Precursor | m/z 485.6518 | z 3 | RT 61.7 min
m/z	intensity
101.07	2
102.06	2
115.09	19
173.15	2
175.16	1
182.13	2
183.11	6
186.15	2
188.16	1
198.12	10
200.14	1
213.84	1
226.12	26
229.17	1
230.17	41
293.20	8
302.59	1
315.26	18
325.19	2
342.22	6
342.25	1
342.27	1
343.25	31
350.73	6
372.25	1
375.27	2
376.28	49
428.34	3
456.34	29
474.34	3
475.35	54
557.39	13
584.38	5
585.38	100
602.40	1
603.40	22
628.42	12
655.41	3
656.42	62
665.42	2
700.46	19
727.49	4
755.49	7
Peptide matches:
  [TMT6plex]-ILEAVPQVK[TMT6plex] (confidence 99%)
Mods: a TMT 6/10/11-plex tag on the N-terminus and a TMT 6/10/11-plex tag on K9 | Elemental formula: C62[13C]8H121N13[15N]2O17 | Mass error: +4.2 ppm | Backbone bonds with an ion: 8 of 8 | Source protein: GMP reductase 1 (Gmpr, Q9DCZ1) | Protein positions: 116-124 | Taxon: Mus musculus | Residues whose order the peaks leave open: none
Ions assigned:
101.07	2	Imm-Q
102.06	2	Imm-E
115.09	19	n/a
173.15	2	n/a
175.16	1	n/a
182.13	2	n/a
183.11	6	n/a
186.15	2	n/a
188.16	1	n/a
198.12	10	PQ-CO internal
200.14	1	n/a
213.84	1	n/a
226.12	26	PQ internal
229.17	1	n/a
230.17	41	tag ion
293.20	8	n/a
302.59	1	n/a
315.26	18	a1+
325.19	2	VPQ internal
342.22	6	y4-NH3++
342.25	1	n/a
342.27	1	n/a
343.25	31	b1+
350.73	6	y4++
372.25	1	n/a
375.27	2	n/a
376.28	49	y1+
428.34	3	a2+
456.34	29	b2+
474.34	3	n/a
475.35	54	y2+
557.39	13	a3+
584.38	5	n/a
585.38	100	b3+
602.40	1	n/a
603.40	22	y3+
628.42	12	a4+
655.41	3	n/a
656.42	62	b4+
665.42	2	n/a
700.46	19	y4+
727.49	4	a5+
755.49	7	b5+

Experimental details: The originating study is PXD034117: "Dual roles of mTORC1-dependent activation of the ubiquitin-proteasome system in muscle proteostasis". The sample comes from Mus musculus. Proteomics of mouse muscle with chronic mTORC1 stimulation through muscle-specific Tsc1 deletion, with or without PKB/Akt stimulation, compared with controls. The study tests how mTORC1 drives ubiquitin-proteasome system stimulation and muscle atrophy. Sample conditions: material: skeletal muscle. For digestion, trypsin was used. Instrument of acquisition: Q Exactive HF.